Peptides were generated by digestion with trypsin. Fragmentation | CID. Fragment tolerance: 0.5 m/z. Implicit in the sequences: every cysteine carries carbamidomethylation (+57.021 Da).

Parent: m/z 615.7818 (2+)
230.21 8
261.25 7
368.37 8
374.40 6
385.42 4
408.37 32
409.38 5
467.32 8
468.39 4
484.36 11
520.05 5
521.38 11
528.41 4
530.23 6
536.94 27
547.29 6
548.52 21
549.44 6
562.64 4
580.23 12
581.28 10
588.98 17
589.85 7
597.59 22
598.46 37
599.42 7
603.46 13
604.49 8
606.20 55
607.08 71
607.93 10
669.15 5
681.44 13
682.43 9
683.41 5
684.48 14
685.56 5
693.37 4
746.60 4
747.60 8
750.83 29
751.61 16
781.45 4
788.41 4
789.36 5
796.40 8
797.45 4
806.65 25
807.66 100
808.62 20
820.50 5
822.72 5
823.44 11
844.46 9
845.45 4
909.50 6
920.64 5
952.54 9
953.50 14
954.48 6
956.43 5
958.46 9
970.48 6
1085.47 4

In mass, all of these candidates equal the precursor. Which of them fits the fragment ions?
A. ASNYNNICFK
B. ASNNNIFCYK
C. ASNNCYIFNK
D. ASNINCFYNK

Choice C (ASNNCYIFNK).

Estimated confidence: very high
Marked peaks:
- y2, 261.25
- y3, 408.37
- y3 iso1, 409.38
- y4, 521.38
- b5-NH3, 530.23
- y8++, 536.94
- b5, 547.29
- prec-H2O++, 607.08
- y5, 684.48
- y5 iso1, 685.56
- b6-NH3, 693.37
- b7, 823.44
- y6, 844.46
- y6 iso1, 845.45
- b8-H2O, 952.54
- b8-NH3, 953.50
- b8-NH3 iso1, 954.48
- y7, 958.46
- b8, 970.48